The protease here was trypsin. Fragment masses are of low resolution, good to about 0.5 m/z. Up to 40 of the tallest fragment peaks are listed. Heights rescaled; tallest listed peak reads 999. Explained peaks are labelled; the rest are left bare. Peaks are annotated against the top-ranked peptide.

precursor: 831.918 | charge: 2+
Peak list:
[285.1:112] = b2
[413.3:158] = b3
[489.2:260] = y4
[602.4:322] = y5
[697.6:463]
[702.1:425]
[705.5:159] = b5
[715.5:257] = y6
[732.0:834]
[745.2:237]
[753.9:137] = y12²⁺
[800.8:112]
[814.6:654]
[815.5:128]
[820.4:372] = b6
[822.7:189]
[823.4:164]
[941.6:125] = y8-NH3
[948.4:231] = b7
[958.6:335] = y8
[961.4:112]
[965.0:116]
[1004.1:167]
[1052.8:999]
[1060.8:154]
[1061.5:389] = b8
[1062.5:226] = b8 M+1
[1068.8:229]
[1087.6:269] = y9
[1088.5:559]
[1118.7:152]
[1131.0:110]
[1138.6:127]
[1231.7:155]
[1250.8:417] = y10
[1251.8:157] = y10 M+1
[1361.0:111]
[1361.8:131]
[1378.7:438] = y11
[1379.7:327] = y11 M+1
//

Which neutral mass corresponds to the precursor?
M = (m/z − 1.00728) × 2 = 1661.821 Da.

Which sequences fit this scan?
[Carbamidomethyl]-VQQYEDQIINDLK
How sure: 85%

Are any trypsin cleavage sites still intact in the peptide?
Zero.

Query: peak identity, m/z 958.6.
Assignment for m/z 958.6: y8, i.e. the last 8 residues (DQIINDLK), charge 1+.

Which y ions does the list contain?
y4, y5, y6, y8, y9, y10, y11 and y12.